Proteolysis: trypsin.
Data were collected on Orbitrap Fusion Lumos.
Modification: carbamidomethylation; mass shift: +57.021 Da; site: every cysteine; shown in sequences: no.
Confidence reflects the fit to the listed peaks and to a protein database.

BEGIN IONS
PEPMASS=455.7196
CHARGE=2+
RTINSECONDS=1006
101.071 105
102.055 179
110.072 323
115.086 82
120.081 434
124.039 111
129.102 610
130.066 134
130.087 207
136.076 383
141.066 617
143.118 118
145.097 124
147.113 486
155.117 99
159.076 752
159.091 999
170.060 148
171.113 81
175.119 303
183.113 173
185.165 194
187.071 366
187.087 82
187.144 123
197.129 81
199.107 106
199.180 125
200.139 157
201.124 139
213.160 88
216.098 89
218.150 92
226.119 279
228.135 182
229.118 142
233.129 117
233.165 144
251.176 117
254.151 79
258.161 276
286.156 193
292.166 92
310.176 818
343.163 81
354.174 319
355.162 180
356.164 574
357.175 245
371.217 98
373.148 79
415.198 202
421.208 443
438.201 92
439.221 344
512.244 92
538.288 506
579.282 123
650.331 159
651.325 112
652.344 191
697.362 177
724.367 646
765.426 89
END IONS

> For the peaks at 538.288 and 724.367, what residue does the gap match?
Spacing 186.079 -> tryptophan (W), residue mass 186.079.

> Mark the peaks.
147.113 y1+ +K
310.176 y2+ +Y
439.221 y3+ +E
538.288 y4+ +V
724.367 y5+ +W
187.071 b2+ +GE
373.148 b3+ +W
129.102 y1-H2O+
130.087 y1-NH3+
292.166 y2-H2O+
421.208 y3-H2O+
354.174 y5-NH3++
159.076 a2+
201.124 internal-VE-CO
229.118 internal-VE
258.161 internal-WV-CO
286.156 internal-WV
415.198 internal-EWV
102.055 E immonium
136.076 Y immonium
159.091 W immonium

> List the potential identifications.
GEWVEYK, probability 0.99

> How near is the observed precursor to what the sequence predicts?
Theory gives m/z 455.7189; the error is then +1.6 ppm.

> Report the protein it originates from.
Ribosome maturation factor RimM (rimM, Q9KUF9), residues 53 to 59.

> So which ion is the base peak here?
The identity of the m/z 159.091 peak is W immonium: the immonium ion of tryptophan.